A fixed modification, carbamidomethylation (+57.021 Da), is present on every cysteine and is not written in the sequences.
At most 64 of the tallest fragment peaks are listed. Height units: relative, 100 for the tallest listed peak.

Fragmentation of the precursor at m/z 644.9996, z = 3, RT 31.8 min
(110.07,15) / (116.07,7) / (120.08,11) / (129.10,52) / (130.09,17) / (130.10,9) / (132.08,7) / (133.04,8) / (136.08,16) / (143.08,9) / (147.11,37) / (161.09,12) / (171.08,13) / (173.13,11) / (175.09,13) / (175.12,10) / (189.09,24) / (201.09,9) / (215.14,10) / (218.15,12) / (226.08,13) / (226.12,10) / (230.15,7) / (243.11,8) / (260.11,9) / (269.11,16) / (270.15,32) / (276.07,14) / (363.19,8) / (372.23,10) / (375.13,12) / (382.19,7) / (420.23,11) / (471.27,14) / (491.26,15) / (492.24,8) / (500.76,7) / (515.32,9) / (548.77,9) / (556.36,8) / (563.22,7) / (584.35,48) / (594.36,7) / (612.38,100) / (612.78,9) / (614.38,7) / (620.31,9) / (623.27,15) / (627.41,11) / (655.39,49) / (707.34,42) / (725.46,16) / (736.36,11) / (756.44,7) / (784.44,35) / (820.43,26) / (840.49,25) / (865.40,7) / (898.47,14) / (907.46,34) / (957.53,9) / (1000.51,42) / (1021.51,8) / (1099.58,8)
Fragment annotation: 147.11: y_1 +K, 420.23: y_3 +WS, 491.26: y_4 +A, 620.31: y_5 +E, 707.34: y_6 +S, 820.43: y_7 +L, 907.46: y_8 +S, 471.27: b_5, 584.35: b_6 +L, 655.39: b_7 +A, 784.44: b_8 +E, 898.47: b_9 +N, 129.10: y_1-H2O, 130.09: y_1-NH3, 548.77: b_11-NH3^2, 556.36: a_6, 756.44: a_8
Possible peptides:
1. RVSAGLAENQSLSEAWSK | secure, 99%
Theoretical neutral mass: 1931.9701 Da | Error: +3.5 ppm | Explained intensity: 40% | Bonds covered: 12 of 17 | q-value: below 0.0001 | Protein match: Photosystem II CP47 reaction center protein (psbB, A0A8F5Z876) | Location: 287-304 | Measured neutral mass: 1931.977 Da | Residues the ladder does not order: R1-G5, W16-S17

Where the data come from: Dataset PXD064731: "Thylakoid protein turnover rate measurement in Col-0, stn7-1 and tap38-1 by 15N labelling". The sample was obtained from Arabidopsis thaliana. The study asks how state transitions affect thylakoid protein turnover in Arabidopsis. In vivo 15N labelling was used to measure turnover rates in wild type Col-0 and in stn7-1 and tap38-1 knockout mutants, which are locked in State I and State II respectively. Only two wild-type runs, at labelling time points T0 and T1, are present here. Sample details: strain: Col-0; genotype: wild type; treatment: 15N metabolic labelling. The digest was prepared with trypsin. Setup: Orbitrap Exploris 240, HCD.